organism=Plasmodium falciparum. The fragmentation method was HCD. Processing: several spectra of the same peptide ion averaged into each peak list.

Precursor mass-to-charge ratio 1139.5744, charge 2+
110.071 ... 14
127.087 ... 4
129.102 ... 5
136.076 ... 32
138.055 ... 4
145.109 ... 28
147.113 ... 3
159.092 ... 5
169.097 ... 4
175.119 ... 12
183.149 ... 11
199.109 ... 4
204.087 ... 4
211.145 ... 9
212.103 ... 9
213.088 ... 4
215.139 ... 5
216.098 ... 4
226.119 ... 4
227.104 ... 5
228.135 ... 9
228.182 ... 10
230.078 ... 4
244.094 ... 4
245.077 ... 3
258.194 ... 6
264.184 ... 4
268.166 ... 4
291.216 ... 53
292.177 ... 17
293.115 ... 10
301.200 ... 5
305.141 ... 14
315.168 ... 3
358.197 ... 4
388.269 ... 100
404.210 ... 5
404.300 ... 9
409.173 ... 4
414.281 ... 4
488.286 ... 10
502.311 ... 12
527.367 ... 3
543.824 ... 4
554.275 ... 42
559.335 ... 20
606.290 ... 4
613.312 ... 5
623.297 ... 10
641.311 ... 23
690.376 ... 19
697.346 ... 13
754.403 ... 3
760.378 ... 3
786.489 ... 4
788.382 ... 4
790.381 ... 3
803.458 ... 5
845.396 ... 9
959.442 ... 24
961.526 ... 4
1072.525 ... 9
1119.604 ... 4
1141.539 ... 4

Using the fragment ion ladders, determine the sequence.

The 2+ precursor ion, m/z 1139.5744, has neutral mass 2277.134 Da.

y-ion ladder, read starting at the C-terminus, from H2O plus a proton (19.018):
y1 291.216: +272.198 = K(+144.10)
y2 388.269: +97.053 = P
y3 502.311: +114.042 = N
y4 559.335: +57.024 = G
y5 690.376: +131.041 = M
y6 803.458: +113.082 = L/I
y8 961.526: +158.068 = perhaps A + S, or G + T (order unknown)
y10 1119.604: +158.078 = perhaps A + S, or G + T (order unknown)
Subtract the last y ion from the whole peptide (MH+): 1158.54 = a stretch that the mass alone does not identify

Take a proton (1.007) as the start and read the b series from the N-terminus:
b1 292.177: +291.170 = F with the terminal +144.10
b3 554.275: +262.098 = perhaps D + F, or M + M (order unknown)
b4 641.311: +87.036 = S
b5 788.382: +147.071 = F
b6 845.396: +57.014 = G
b7 959.442: +114.046 = N
b8 1072.525: +113.083 = L/I

Joining the ladders at b 1072.525 and y 1119.604: 87.02 = S

Partial sequence: (+144.10)-F<262.098>SFGNLS<158.078><158.068>LMGNPK(+144.10). L = Leu or Ile.

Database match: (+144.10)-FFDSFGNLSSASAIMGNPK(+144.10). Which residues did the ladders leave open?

Gap 262.098 -> FD (262.095)
Gap 158.078 -> SA (158.069)
Gap 158.068 -> SA (158.069)
Total: 2277.134 Da calculated, 2277.134 Da from the precursor.

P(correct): 99%
Interpreted peaks: 291.216 = y1; 388.269 = y2; 502.311 = y3; 559.335 = y4; 690.376 = y5; 803.458 = y6; 961.526 = y8; 1119.604 = y10; 292.177 = b1; 554.275 = b3; 641.311 = b4; 788.382 = b5; 845.396 = b6; 959.442 = b7; 1072.525 = b8; 623.297 = b4-H2O; 1141.539 = b9-H2O; 264.184 = a1; 613.312 = a4; 760.378 = a5; 212.103 = internal-NP; 228.135 = internal-NL; 315.168 = internal-NLS; 145.109 = tag ion